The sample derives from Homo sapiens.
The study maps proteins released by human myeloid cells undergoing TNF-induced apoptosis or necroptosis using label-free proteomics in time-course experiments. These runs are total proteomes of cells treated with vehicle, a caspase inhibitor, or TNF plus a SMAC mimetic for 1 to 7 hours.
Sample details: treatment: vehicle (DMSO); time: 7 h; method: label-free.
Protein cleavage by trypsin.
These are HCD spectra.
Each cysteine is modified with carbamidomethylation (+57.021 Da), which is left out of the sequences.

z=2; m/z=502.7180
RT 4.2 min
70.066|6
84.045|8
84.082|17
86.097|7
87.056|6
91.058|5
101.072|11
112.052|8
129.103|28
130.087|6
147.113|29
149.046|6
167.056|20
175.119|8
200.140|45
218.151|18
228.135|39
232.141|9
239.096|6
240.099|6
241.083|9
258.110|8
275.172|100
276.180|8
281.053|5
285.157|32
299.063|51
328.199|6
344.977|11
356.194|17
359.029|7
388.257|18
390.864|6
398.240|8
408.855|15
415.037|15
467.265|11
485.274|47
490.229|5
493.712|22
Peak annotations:
y1: 175.119
y2: 232.141
y4: 490.229
b2: 258.110
b2-H2O: 240.099
b2-NH3: 241.083
a1: 101.072
precursor-H2O 2+: 493.712
imm. E-H2O: 84.045
First choice: QEQEEEGR
Assignment confidence: 0.90
Calculated monoisotopic mass: 1003.4207 Da; Error: +0.8 ppm; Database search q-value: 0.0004; Source protein: Cytosolic acyl coenzyme A thioester hydrolase (ACOT7, O00154); Position in protein: 184-191; Measured neutral mass: 1003.421 Da; Residues whose order the peaks leave open: Q1-E2, Q3-E4